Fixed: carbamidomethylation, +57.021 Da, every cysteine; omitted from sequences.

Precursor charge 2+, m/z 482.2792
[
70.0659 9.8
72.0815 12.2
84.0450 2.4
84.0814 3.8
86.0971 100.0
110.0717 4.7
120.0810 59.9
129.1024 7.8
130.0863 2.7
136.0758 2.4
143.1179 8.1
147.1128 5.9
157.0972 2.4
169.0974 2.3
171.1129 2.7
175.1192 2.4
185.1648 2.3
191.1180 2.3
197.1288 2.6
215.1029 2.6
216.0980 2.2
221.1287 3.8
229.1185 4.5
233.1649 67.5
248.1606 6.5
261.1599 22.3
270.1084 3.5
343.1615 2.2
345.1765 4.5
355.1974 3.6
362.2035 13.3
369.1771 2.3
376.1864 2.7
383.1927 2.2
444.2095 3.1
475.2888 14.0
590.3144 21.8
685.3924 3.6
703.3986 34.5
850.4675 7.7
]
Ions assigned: imm(L/I) = 86.10; a2+ = 233.16; imm(F) = 120.08; y6+ = 703.40; b2+ = 261.16; y5+ = 590.31; y4+ = 475.29; y3+ = 362.20; y1-H2O+ = 129.10; y7+ = 850.47; y2+ = 248.16; y1+ = 147.11; internal ID = 229.12; y3-NH3+ = 345.18; imm(K-NH3) = 84.08; y6-H2O+ = 685.39; internal DINT = 444.21; y1-NH3+ = 130.09; internal FID = 376.19; internal NT = 216.10; internal DIN = 343.16
Suggested sequence: LFIDINTK, probability 0.99
Mods: none | Elemental formula: C45H74N10O13 | Monoisotopic mass: 962.5437 Da | Matched intensity: 84% | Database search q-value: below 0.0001 | Precursor neutral mass: 962.544 Da

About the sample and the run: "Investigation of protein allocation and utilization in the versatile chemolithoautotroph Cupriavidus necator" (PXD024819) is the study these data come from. organism=Cupriavidus necator H16. Cleaved with trypsin. Spectra were recorded on Q Exactive HF using HCD fragmentation.